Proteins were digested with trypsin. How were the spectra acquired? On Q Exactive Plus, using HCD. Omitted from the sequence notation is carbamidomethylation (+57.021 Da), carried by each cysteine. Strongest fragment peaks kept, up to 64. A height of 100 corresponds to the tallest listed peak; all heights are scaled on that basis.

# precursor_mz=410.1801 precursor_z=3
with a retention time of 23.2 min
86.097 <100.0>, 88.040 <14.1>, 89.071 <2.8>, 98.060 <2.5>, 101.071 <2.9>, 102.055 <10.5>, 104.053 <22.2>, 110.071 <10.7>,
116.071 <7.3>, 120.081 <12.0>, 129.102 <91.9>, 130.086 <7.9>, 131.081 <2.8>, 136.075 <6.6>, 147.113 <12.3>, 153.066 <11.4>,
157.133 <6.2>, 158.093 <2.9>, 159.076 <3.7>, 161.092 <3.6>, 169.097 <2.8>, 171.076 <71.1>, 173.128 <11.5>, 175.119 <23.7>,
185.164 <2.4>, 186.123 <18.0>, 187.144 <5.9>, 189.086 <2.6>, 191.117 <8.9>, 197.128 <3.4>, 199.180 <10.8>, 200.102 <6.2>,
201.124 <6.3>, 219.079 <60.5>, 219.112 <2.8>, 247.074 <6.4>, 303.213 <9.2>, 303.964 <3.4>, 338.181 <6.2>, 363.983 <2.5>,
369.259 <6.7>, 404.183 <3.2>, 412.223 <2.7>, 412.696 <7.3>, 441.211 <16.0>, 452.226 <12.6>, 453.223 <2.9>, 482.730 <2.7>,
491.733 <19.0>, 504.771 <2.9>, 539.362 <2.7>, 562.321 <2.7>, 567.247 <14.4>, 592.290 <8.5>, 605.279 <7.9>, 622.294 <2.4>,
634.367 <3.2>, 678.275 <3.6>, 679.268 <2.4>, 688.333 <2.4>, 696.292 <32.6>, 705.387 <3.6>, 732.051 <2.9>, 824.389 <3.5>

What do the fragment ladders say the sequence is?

The precursor at m/z 410.1801 with charge 3+ has a neutral mass of 1227.518 Da.

For the y series, read from the C-terminus and start from water plus a proton (19.018):
y1 175.119: +156.101 = R
y2 338.181: +163.062 = Y
y3 452.226: +114.045 = N
y4 567.247: +115.021 = D
y5 696.292: +129.045 = E
y6 824.389: +128.097 = K
From: last y ion; to: whole peptide (MH+); difference: 404.14 = a stretch that the mass alone does not identify

Putting the steps together: [gap 404.14]KEDNYR. This is not a full sequence.

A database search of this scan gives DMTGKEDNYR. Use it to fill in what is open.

404.14 = DMTG (calculated 404.137)
Total: 1227.519 Da calculated, 1227.518 Da from the precursor.

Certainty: 0.99
Peak assignments:
219.08,a2
696.29,y5
175.12,y1
104.05,M immonium
491.73,y8++
441.21,y7++
567.25,y4
88.04,a1
452.23,y3
102.06,E immonium
412.70,y6++
136.08,Y immonium
247.07,b2
338.18,y2
678.28,y5-H2O
824.39,y6
158.09,y1-NH3
482.73,y8-H2O++
679.27,y5-NH3